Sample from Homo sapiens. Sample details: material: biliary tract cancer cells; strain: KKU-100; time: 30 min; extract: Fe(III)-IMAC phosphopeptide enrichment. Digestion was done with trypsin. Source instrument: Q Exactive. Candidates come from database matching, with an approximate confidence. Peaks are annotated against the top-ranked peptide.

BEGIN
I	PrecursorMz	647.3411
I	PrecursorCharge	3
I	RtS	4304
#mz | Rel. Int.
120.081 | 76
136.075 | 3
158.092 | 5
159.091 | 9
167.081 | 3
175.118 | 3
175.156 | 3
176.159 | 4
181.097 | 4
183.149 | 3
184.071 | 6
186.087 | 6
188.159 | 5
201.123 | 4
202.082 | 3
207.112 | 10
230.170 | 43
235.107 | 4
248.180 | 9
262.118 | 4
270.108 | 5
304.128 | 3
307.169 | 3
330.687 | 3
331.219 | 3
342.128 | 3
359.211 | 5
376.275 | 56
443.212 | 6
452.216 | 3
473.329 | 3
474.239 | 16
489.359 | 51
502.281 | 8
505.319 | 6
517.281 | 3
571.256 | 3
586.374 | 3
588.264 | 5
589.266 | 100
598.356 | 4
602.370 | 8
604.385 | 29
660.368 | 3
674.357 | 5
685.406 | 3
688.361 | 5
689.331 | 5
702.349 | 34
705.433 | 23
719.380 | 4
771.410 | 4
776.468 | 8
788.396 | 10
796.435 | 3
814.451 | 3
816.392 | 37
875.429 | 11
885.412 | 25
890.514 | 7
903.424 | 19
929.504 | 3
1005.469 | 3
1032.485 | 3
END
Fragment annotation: b3 589.27 | F immonium 120.08 | y1 376.28 | y2 489.36 | cleaved tag 230.17 | b5 816.39 | b4 702.35 | y3 604.39 | b6-H2O 885.41 | y4 705.43 | b6 903.42 | b2 474.24 | a6 875.43 | int(SF-CO) 207.11 | a5 788.40 | y5 776.47 | y6 890.51 | int(NA) 186.09 | int(NS-H2O) 184.07 | a4 674.36 | b1 359.21 | int(NA-CO) 158.09 | int(FN) 262.12 | int(SF) 235.11 | y3-H2O 586.37 | int(NS) 202.08 | b7-H2O 1032.49 | b3-H2O 571.26 | a1 331.22
Leading candidate: (tmt)-EDDLNSFNATDLK(tmt), 99%
PTMs: a TMT 6/10/11-plex tag on the N-terminus and a TMT 6/10/11-plex tag on K13 | Elemental formula: C78[13C]8H136N18[15N]2O30 | Monoisotopic mass: 1938.9940 Da | Precursor mass error: +3.8 ppm | Explained intensity: 80% | Protein: Leukotriene A-4 hydrolase (LTA4H, P09960) | Position in protein: 481-493 | Measured neutral mass: 1939.001 Da | Order not shown by the fragments: none